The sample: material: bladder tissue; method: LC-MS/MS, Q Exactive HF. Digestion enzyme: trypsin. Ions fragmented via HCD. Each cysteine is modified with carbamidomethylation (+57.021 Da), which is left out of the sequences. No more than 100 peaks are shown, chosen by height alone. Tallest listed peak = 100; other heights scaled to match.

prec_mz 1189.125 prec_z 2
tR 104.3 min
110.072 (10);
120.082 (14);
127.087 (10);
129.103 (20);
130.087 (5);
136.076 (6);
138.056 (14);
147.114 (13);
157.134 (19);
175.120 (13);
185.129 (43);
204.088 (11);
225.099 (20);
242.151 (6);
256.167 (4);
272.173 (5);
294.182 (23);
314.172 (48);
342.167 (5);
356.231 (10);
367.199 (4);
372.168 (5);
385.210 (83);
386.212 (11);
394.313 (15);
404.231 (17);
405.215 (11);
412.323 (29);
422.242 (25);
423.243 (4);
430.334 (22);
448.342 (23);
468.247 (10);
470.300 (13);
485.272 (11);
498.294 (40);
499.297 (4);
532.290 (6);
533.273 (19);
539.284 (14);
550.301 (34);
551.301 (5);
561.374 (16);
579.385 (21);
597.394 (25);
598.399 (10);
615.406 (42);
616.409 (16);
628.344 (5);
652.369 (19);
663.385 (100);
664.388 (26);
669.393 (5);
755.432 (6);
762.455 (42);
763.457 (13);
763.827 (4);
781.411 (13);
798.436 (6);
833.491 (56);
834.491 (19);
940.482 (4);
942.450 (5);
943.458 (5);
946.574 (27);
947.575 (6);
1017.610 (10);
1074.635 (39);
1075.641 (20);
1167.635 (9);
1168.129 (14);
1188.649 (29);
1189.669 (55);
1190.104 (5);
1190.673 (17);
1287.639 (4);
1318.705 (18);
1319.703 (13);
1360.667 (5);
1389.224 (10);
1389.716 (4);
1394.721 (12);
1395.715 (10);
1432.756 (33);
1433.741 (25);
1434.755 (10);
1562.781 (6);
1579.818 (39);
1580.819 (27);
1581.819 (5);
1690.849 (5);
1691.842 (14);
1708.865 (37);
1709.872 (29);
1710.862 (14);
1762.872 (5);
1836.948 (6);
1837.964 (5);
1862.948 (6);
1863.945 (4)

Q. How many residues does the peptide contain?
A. The peptide has 21 residues.

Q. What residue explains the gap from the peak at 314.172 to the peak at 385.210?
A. The gap comes to 71.038. The residue that fits is alanine (A), residue mass 71.037.

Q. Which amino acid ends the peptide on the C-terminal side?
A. Lysine, K.

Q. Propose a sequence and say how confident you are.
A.
- AIEALK[Carbamyl]EFNEDGALAVLQQFK, 99%

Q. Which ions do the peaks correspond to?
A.
m/z 147.114: y1
m/z 294.182: y2
m/z 422.242: y3
m/z 550.301: y4
m/z 663.385: y5
m/z 762.455: y6
m/z 833.491: y7
m/z 946.574: y8
m/z 1017.610: y9
m/z 1074.635: y10
m/z 1318.705: y12
m/z 1432.756: y13
m/z 1579.818: y14
m/z 1708.865: y15
m/z 940.482: y16++
m/z 185.129: b2
m/z 314.172: b3
m/z 385.210: b4
m/z 498.294: b5
m/z 669.393: b6
m/z 798.436: b7
m/z 129.103: y1-H2O
m/z 130.087: y1-NH3
m/z 404.231: y3-H2O
m/z 405.215: y3-NH3
m/z 532.290: y4-H2O
m/z 533.273: y4-NH3
m/z 1562.781: y14-NH3
m/z 1690.849: y15-H2O
m/z 1691.842: y15-NH3
m/z 1862.948: y16-NH3
m/z 367.199: b4-H2O
m/z 652.369: b6-NH3
m/z 781.411: b7-NH3
m/z 157.134: a2
m/z 470.300: a5
m/z 242.151: internal LQ
m/z 256.167: internal ALA
m/z 356.231: internal ALK[Carbamyl]
m/z 485.272: internal EALK[Carbamyl]
m/z 120.082: imm(F)
m/z 386.212: b4 isotope
m/z 423.243: y3 isotope
m/z 499.297: b5 isotope
m/z 551.301: y4 isotope
m/z 664.388: y5 isotope
m/z 763.457: y6 isotope
m/z 834.491: y7 isotope
m/z 947.575: y8 isotope
m/z 1075.641: y10 isotope
m/z 1319.703: y12 isotope
m/z 1580.819: y14 isotope
m/z 1581.819: y14 2nd isotope
m/z 1709.872: y15 isotope
m/z 1710.862: y15 2nd isotope
m/z 1863.945: y16-NH3 isotope

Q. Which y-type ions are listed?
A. y1, y2, y3, y4, y5, y6, y7, y8, y9, y10, y12, y13, y14, y15 and y16.

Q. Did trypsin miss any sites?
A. None.

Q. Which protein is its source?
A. Heterogeneous nuclear ribonucleoprotein Q (SYNCRIP, O60506), residues 61 to 81.

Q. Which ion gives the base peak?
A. m/z 663.385 is assigned as y5, that is, the last 5 residues (LQQFK), charge 1+.